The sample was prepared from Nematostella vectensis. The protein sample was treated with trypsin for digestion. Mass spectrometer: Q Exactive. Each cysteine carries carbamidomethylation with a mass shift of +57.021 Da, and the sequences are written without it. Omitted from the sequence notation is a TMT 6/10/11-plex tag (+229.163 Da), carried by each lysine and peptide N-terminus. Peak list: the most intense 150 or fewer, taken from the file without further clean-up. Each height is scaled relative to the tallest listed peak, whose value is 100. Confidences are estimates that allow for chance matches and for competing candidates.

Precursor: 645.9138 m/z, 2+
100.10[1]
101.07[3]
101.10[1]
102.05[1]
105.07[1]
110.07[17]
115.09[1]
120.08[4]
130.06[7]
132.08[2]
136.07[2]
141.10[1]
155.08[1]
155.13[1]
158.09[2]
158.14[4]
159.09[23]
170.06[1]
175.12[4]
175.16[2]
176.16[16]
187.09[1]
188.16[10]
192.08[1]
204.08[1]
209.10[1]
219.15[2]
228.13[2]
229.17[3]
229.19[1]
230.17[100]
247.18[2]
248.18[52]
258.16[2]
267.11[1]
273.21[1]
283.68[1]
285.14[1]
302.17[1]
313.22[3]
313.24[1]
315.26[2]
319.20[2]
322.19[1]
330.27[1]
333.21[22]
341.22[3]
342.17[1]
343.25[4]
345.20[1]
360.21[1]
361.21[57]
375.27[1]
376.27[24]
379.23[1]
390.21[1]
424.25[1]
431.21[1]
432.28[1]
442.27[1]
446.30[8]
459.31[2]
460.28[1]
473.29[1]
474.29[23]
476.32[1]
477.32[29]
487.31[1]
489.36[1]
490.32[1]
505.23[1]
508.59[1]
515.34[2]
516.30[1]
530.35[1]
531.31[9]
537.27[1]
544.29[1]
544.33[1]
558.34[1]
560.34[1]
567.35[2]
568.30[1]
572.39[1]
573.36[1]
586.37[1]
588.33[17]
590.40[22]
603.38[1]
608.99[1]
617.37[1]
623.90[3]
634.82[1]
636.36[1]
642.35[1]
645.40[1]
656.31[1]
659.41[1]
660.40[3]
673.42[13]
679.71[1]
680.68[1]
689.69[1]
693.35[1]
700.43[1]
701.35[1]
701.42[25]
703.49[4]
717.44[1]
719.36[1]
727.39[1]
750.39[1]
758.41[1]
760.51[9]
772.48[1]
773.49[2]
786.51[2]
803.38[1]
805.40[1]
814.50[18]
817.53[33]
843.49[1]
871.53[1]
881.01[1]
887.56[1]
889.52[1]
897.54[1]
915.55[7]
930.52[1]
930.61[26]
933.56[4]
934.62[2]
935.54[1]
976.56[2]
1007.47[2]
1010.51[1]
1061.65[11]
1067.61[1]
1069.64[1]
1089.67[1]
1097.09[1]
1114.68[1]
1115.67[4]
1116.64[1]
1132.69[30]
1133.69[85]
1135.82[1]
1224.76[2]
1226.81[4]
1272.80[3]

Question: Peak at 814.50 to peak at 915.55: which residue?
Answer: gap=101.05; residue=threonine (T); residue mass=101.05

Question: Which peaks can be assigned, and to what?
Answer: 376.27 = y_1 +K; 477.32 = y_2 +T; 590.40 = y_3 +I; 703.49 = y_4 +I; 760.51 = y_5 +G; 817.53 = y_6 +G; 930.61 = y_7 +I; 361.21 = b_1 +M; 474.29 = b_2 +I; 531.31 = b_3 +G; 588.33 = b_4 +G; 701.42 = b_5 +I; 814.50 = b_6 +I; 915.55 = b_7 +T; 459.31 = y_2-H2O; 572.39 = y_3-H2O; 897.54 = b_7-H2O; 333.21 = a_1; 446.30 = a_2; 560.34 = a_4; 673.42 = a_5; 786.51 = a_6; 887.56 = a_7; 228.13 = internal-IGG; 341.22 = internal-IGGI; 230.17 = intact tag

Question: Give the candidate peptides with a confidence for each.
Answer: MIGGIITK
Assignment confidence: 99%
Also possible: none

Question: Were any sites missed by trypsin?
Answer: No missed cleavages.

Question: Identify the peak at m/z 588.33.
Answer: The peak at m/z 588.33 is the ion b_4, which here means the first 4 residues (MIGG), charge 1+.

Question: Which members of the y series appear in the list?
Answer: y1, y2, y3, y4, y5, y6 and y7.